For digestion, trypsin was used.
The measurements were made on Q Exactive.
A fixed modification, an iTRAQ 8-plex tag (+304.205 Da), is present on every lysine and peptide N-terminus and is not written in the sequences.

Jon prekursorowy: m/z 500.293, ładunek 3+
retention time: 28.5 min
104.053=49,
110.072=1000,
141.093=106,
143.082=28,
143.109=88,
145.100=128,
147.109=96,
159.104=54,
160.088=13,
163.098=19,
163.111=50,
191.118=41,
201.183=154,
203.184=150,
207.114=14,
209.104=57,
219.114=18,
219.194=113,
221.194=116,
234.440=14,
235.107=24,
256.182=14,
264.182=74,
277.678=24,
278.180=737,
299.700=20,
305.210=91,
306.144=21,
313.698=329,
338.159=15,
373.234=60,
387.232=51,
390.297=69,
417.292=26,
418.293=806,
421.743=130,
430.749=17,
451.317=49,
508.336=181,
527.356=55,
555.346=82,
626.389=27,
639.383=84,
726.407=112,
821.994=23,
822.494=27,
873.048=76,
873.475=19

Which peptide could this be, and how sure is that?
LHAFSMGK - very high, 99%

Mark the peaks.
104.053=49 imm. M,
110.072=1000 imm. H,
141.093=106 ?,
143.082=28 ?,
143.109=88 ?,
145.100=128 ?,
147.109=96 ?,
159.104=54 ?,
160.088=13 ?,
163.098=19 ?,
163.111=50 ?,
191.118=41 ?,
201.183=154 ?,
203.184=150 ?,
207.114=14 ?,
209.104=57 internal HA,
219.114=18 ?,
219.194=113 ?,
221.194=116 ?,
234.440=14 ?,
235.107=24 internal FS,
256.182=14 ?,
264.182=74 ?,
277.678=24 ?,
278.180=737 b2 2+,
299.700=20 ?,
305.210=91 cleaved tag,
306.144=21 internal AFS,
313.698=329 b3 2+,
338.159=15 ?,
373.234=60 ?,
387.232=51 b4 2+,
390.297=69 a1,
417.292=26 ?,
418.293=806 b1,
421.743=130 b5-H2O 2+,
430.749=17 b5 2+,
451.317=49 y1,
508.336=181 y2,
527.356=55 a2,
555.346=82 ?,
626.389=27 b3,
639.383=84 y3,
726.407=112 y4,
821.994=23 ?,
822.494=27 ?,
873.048=76 ?,
873.475=19 y5

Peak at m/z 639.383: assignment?
The peak at m/z 639.383 is assigned to y3, which represents the last 3 residues (MGK), charge 1+.

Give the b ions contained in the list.
b1, b2, b3, b4 and b5.